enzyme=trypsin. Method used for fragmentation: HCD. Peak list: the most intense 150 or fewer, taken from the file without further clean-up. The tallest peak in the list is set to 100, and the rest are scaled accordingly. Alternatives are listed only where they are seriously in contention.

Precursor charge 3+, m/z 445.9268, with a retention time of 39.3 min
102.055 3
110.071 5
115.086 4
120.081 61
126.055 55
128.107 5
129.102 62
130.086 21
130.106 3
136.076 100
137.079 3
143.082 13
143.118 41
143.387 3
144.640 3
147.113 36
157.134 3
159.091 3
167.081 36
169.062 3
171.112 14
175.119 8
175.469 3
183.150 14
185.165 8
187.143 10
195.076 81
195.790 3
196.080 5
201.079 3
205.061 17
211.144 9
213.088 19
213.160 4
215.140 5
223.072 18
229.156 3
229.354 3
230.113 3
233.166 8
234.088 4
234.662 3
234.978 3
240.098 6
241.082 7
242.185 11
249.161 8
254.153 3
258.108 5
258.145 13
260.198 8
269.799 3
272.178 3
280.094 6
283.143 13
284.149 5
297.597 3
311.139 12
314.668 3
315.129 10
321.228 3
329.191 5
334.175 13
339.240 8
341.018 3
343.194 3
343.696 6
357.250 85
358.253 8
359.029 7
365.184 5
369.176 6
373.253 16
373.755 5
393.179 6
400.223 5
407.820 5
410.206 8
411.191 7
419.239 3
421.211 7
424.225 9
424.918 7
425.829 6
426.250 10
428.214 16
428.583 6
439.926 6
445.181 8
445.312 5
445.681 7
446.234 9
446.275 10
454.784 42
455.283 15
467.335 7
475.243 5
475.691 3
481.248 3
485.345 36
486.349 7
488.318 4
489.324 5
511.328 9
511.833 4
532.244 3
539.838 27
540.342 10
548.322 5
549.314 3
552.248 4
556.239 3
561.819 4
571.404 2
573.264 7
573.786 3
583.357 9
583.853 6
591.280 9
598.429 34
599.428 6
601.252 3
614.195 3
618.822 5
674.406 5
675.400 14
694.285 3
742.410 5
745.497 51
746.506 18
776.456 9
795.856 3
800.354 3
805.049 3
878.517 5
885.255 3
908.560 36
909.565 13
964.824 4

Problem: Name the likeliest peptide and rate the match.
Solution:
* (ac)-QSGLYFIKPLK: secure, 99%

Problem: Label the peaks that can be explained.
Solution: 147.113 [y1]; 260.198 [y2]; 357.250 [y3]; 485.345 [y4]; 598.429 [y5]; 745.497 [y6]; 373.253 [y6^2+]; 908.560 [y7]; 454.784 [y7^2+]; 511.328 [y8^2+]; 539.838 [y9^2+]; 583.357 [y10^2+]; 258.108 [b2]; 315.129 [b3]; 428.214 [b4]; 591.280 [b5]; 129.102 [y1-H2O]; 130.086 [y1-NH3]; 242.185 [y2-H2O]; 339.240 [y3-H2O]; 467.335 [y4-H2O]; 234.662 [y4-NH3^2+]; 240.098 [b2-H2O]; 241.082 [b2-NH3]; 410.206 [b4-H2O]; 411.191 [b4-NH3]; 573.264 [b5-H2O]; 143.082 [a1]; 230.113 [a2]; 400.223 [a4]; 439.926 [prec-H2O^3+]; 143.118 [internal GL-CO]; 171.112 [internal GL]; 183.150 [internal PL-CO]; 211.144 [internal PL]; 258.145 [internal SGL]; 283.143 [internal YF-CO]; 311.139 [internal YF]; 334.175 [internal GLY]; 421.211 [internal SGLY]; 424.225 [internal LYF]; 481.248 [internal GLYF]; 120.081 [imm(F)]; 136.076 [imm(Y)]; 130.106 [y1-H2O isotope]; 137.079 [imm(Y) isotope]; 284.149 [internal YF-CO isotope]; 358.253 [y3 isotope]; 373.755 [y6^2+ isotope]; 455.283 [y7^2+ isotope]; 486.349 [y4 isotope]; 511.833 [y8^2+ isotope]; 540.342 [y9^2+ isotope]; 583.853 [y10^2+ isotope]; 599.428 [y5 isotope]; 746.506 [y6 isotope]; 909.565 [y7 isotope]

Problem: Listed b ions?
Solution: b2, b3, b4 and b5.

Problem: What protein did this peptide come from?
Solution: Fibrinogen gamma chain (FGG, P02679), residues 189 to 199.

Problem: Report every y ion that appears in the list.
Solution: y1, y2, y3, y4, y5, y6, y7, y8, y9 and y10.

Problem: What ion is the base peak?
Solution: At m/z 136.076: imm(Y), corresponding to the immonium ion of tyrosine.